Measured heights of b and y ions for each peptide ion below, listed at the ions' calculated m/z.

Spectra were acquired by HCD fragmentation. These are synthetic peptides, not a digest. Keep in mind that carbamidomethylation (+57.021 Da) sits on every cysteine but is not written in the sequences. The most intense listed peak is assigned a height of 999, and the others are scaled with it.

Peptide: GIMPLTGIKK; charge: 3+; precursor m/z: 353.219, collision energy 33
147.113	420	y1
171.113	262	b2
273.684	27	y5++
275.208	564	y2
302.153	22	b3
330.226	29	y6++
378.753	538	y7++
388.292	75	y3
445.313	277	y4
546.361	999	y5
659.445	650	y6
756.498	554	y7

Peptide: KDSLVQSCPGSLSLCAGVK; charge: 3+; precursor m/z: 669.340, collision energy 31
147.113	233	y1
244.129	101	b2
246.181	49	y2
303.203	104	y3
336.190	156	b6++
374.240	103	y4
379.706	120	b7++
424.239	69	y8++
444.245	157	b4
534.270	316	y5
543.314	415	b5
544.792	925	y11++
624.807	78	y12++
647.354	362	y6
668.323	98	y13++
671.372	314	b6
734.387	999	y7
758.404	248	b7
847.471	398	y8
918.435	445	b8
930.453	77	b18++
934.503	249	y9
991.524	317	y10
1088.577	854	y11

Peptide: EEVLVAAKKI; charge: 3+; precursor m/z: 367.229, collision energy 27
132.102	60	y1
230.168	24	y4++
259.092	63	b2
260.197	249	y2
265.687	300	y5++
315.221	476	y6++
358.161	66	b3
371.763	521	y7++
388.292	146	y3
421.297	225	y8++
459.329	263	y4
471.245	26	b4
484.792	11	b9++
485.818	15	y9++
530.366	999	y5
629.434	661	y6
742.519	107	y7

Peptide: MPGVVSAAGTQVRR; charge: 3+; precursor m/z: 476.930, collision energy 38
175.119	397	y1
229.101	43	b2
286.122	72	b3
358.712	23	y6++
385.190	11	b4
394.230	62	y7++
429.749	128	y8++
473.265	487	y9++
522.799	616	y10++
572.333	219	y11++
600.844	999	y12++
649.370	431	y13++
716.416	47	y6
787.453	58	y7
858.490	23	y8
945.522	89	y9
1044.591	42	y10

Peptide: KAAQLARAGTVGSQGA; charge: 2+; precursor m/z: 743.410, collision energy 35
147.076	299	y2
200.139	543	b2
271.176	380	b3
275.135	597	y3
362.167	183	y4
399.235	98	b4
419.188	225	y5
434.262	48	b9++
484.785	405	b10++
512.319	311	b5
518.257	164	y6
534.320	501	b11++
562.830	492	b12++
583.356	169	b6
606.346	787	b13++
619.305	54	y7
670.376	999	b14++
698.886	407	b15++
739.457	383	b7
747.363	63	y9
810.494	195	b8
867.516	208	b9
903.464	414	y10
968.564	322	b10
974.501	866	y11
1067.632	551	b11
1087.585	639	y12
1124.653	441	b12
1211.686	448	b13
1215.644	406	y13
1286.681	739	y14
1339.744	75	b14
1357.718	532	y15

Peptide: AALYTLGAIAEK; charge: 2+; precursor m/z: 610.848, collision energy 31
143.081	273	b2
147.113	261	y1
256.166	572	b3
276.155	96	y2
347.193	234	y3
351.213	45	y7++
460.277	102	y4
531.314	224	y5
588.335	689	y6
701.419	497	y7
802.467	999	y8
965.530	724	y9
1078.614	140	y10

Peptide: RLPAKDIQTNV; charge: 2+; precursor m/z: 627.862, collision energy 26
232.129	278	y2
270.192	433	b2
333.177	435	y3
367.245	38	b3
438.282	199	b4
461.235	133	y4
461.777	207	b8++
512.301	568	b9++
566.377	267	b5
569.322	762	b10++
574.320	107	y5
681.404	517	b6
794.488	443	b7
817.441	62	y7
922.547	999	b8
985.531	185	y9
1023.595	259	b9

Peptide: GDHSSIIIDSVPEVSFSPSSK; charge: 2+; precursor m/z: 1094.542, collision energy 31
310.115	231	b3
397.147	315	b4
418.230	564	y4
484.179	289	b5
505.262	292	y5
597.263	610	b6
652.330	145	y6
710.347	628	b7
739.362	314	y7
823.431	313	b8
838.430	112	y8
938.458	274	b9
1025.490	150	b10
1064.526	999	y10
1124.558	111	b11
1163.594	128	y11
1250.626	183	y12
1365.653	306	y13
1478.737	260	y14
1591.821	250	y15

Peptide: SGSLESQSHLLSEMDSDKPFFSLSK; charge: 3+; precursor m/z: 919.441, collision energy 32
145.061	141	b2
147.113	224	y1
232.093	598	b3
234.145	419	y2
345.177	104	b4
347.229	130	y3
413.229	40	y7++
434.261	219	y4
457.204	51	b9++
474.219	158	b5
477.276	104	y8++
561.251	167	b6
578.306	194	y10++
581.329	138	y5
689.310	53	b7
701.340	107	y12++
728.398	60	y6
809.377	141	y14++
825.451	999	y7
865.919	69	y15++
913.401	263	b9
922.461	95	y16++
953.545	222	y8
990.990	194	y17++
1026.485	218	b10
1034.506	253	y18++
1068.572	118	y9
1098.536	98	y19++
1139.569	212	b11
1142.052	305	y20++
1155.604	205	y10
1205.547	67	b22++
1206.573	172	y21++
1226.601	89	b12
1263.115	59	y22++
1270.631	173	y11
1306.631	43	y23++
1355.644	74	b13
1401.672	87	y12
1486.684	45	b14
1530.714	77	y13
1601.711	114	b15
1617.746	135	y14
1730.831	163	y15
1803.770	64	b17

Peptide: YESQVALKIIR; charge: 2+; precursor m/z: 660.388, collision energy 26
175.119	114	y1
288.203	89	y2
293.113	390	b2
380.145	83	b3
401.287	135	y3
470.819	86	y8++
508.204	98	b4
514.335	999	y9++
529.382	196	y4
578.856	125	y10++
607.272	94	b5
642.466	165	y5
713.503	715	y6
791.393	35	b7
812.572	337	y7
940.630	137	y8
1027.662	506	y9
1032.572	40	b9
1145.656	33	b10

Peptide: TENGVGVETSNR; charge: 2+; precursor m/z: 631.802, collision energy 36
175.119	72	y1
231.098	245	b2
289.162	18	y2
345.140	27	b3
376.194	47	y3
402.162	92	b4
477.242	172	y4
501.230	9	b5
558.252	3	b6
606.284	248	y5
705.353	117	y6
762.374	999	y7
861.442	120	y8
918.464	203	y9
1032.507	280	y10
1161.549	4	y11

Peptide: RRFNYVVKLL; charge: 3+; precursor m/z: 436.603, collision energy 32
132.102	190	y1
157.108	19	b2++
245.186	87	y2
287.664	23	b4++
369.196	162	b5++
373.281	17	y3
418.730	399	b6++
468.264	327	b7++
532.312	999	b8++
588.854	66	b9++
737.384	23	b5
836.453	92	b6
935.521	66	b7
1063.616	17	b8